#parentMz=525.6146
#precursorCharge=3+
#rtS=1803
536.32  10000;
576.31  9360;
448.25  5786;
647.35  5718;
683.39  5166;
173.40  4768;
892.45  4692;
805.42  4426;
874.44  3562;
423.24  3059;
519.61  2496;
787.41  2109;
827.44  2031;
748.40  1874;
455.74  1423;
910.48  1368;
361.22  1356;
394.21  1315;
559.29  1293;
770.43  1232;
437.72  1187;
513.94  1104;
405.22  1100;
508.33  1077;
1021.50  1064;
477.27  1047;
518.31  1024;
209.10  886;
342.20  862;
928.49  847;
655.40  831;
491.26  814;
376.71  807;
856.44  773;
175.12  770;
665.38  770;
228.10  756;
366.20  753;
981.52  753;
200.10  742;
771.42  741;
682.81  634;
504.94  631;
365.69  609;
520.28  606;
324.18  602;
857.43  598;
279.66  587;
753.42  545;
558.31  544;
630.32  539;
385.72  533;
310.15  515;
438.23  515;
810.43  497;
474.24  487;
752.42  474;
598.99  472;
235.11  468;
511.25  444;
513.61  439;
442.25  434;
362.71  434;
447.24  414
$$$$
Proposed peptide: HATLLFSGTAQSSVR, 0.99
Modifications: none; Elemental formula: C68H111N21O22; Bond coverage: 12 of 14; Precursor neutral mass: 1573.822 Da; Order not fixed by the main ion series: H1-A2, S13-V14
Ions assigned: 175.12 (y1), 200.10 (int(AQ)), 209.10 (b2), 235.11 (int(FS)), 279.66 (y5-H2O++), 310.15 (b3), 324.18 (y6++), 342.20 (b6++), 361.22 (y3), 365.69 (y7-H2O++), 376.71 (b7-H2O++), 385.72 (b7++), 394.21 (y8-H2O++), 405.22 (b4-H2O), 423.24 (b4), 437.72 (y9-H2O++), 448.25 (y4), 455.74 (b9-H2O++), 491.26 (b10-H2O++), 508.33 (a5), 511.25 (y10-H2O++), 518.31 (b5-H2O), 519.61 (precursor-H2O+++), 536.32 (b5), 558.31 (y5-H2O), 559.29 (y5-NH3), 576.31 (y5), 630.32 (y6-NH3), 647.35 (y6), 655.40 (a6), 665.38 (b6-H2O), 683.39 (b6), 748.40 (y7), 752.42 (b7-H2O), 770.43 (b7), 787.41 (y8-H2O), 805.42 (y8), 827.44 (b8), 874.44 (y9-H2O), 892.45 (y9), 910.48 (b9-H2O), 928.49 (b9), 981.52 (b10-H2O), 1021.50 (y10-H2O)

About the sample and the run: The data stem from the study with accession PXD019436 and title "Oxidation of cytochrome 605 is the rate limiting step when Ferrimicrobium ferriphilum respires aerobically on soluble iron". This sample is of Ferrimicrobium acidiphilum DSM 19497 origin. Conditions of this sample: run type: fraction series; strain: DSM 19497; material: cells; fraction: basic reverse phase fraction 03. The protease here was trypsin. Acquisition: HCD on Orbitrap Fusion.